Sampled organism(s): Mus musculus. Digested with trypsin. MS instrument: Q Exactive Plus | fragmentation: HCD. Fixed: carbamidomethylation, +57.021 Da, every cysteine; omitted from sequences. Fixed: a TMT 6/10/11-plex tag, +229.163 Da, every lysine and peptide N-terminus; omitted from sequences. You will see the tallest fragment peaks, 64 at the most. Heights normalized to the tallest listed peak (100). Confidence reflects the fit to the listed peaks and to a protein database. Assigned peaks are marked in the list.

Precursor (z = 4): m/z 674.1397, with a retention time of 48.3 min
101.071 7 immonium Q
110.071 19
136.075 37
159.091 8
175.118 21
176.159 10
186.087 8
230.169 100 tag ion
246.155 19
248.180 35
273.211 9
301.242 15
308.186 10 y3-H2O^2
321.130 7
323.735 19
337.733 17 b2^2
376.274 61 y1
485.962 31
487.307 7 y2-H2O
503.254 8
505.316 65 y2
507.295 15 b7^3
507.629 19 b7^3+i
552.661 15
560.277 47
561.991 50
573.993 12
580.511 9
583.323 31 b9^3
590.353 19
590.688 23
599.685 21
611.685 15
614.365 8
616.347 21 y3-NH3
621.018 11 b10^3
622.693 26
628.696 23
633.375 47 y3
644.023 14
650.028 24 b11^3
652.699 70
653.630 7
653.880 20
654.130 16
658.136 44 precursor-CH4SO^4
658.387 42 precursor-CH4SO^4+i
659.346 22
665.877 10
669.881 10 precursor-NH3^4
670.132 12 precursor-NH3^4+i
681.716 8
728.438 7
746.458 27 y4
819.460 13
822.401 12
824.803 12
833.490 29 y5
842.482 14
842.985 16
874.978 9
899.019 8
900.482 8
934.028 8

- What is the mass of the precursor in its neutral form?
  Neutral mass = 4 × (m/z − 1.00728) = 2692.530 Da.

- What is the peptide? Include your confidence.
  1) SKPM(ox)KEDNNLSLQEK: 90%

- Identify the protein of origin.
  Ras GTPase-activating-like protein IQGAP1 (Iqgap1, Q9JKF1), residues 1441 to 1455.